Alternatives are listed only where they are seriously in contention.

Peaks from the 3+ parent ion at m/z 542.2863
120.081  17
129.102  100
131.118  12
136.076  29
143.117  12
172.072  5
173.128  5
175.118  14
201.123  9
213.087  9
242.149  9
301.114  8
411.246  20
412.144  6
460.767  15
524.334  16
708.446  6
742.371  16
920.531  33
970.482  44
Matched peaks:
ion	m/z
y8	920.531
imm(Y)	136.076
y3	411.246
y4	524.334
y8 2+	460.767
y1	175.118
b2	242.149
internal-ENG	301.114
y6	708.446
Proposed sequence: LQENGYPDALIVHR
P(correct): 90%
PTMs: none
Chemical formula: C72H113N21O22
Calculated mass: 1623.8369 Da
Mass error: +0.1 ppm
Share of listed intensity explained: 39%
Cleavages seen: 6 of 13
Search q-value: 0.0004
Source protein: Pseudouridine synthase (rluA, A0A140FW29)
Neutral mass: 1623.837 Da

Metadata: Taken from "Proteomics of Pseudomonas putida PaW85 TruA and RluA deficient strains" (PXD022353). The material is from Pseudomonas putida KT2440. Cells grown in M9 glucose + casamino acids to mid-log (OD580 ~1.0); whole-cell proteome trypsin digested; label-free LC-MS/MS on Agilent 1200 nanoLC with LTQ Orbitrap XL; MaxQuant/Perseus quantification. Experimental condition: strain: PaW85 (KT2440 isogenic); material: whole cells; genotype: wild type; medium: M9 glucose + casamino acids; time: mid-log phase. The enzyme used for digestion was trypsin. Acquired on LTQ Orbitrap XL.